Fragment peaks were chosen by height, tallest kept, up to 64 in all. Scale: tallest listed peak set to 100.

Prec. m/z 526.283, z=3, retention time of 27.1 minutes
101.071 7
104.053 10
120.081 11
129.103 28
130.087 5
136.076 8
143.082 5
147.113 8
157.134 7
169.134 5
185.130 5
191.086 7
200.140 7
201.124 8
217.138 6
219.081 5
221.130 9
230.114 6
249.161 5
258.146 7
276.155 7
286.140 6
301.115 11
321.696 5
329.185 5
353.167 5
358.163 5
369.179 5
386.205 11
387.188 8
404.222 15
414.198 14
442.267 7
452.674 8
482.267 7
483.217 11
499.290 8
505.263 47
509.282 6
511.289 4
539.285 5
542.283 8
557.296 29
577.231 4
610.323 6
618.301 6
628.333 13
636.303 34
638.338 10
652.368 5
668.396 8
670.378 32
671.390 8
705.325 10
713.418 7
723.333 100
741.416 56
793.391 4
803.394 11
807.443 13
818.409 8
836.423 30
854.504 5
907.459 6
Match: AKELDLALSMTQEK (99%)
Modified residues: none
Chemical formula: C67H117N17O24S
Bonds covered: 11 of 13
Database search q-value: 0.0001
Peak annotations:
723.333,y6
741.416,b7
505.263,y4
636.303,y5
670.378,b6
836.423,y7
557.296,b5
129.103,y1-H2O
386.205,y3-H2O
104.053,M immonium
705.325,y6-H2O
387.188,y3-NH3
147.113,y1
201.124,internal LS
818.409,y7-H2O
258.146,y2-H2O
101.071,Q immonium
157.134,internal LA-CO
191.086,internal SM-CO
713.418,a7
276.155,y2
442.267,b4
200.140,b2
230.114,internal TQ
618.301,y5-H2O
907.459,y8
219.081,internal SM
329.185,b3
854.504,b8
652.368,b6-H2O
539.285,b5-H2O
353.167,y6-H2O++
358.163,internal ELD
130.087,y1-NH3
185.130,internal LA

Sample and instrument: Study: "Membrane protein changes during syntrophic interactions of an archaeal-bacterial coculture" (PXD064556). The study's record names Nitratidesulfovibrio vulgaris str. Hildenborough and Methanococcus maripaludis S2. Sample conditions: treatment: monoculture; material: whole cells; medium: CCMA medium, anaerobic, 37 °C; time: stationary phase. The enzyme used for digestion was trypsin. Setup: Orbitrap Exploris 480, HCD.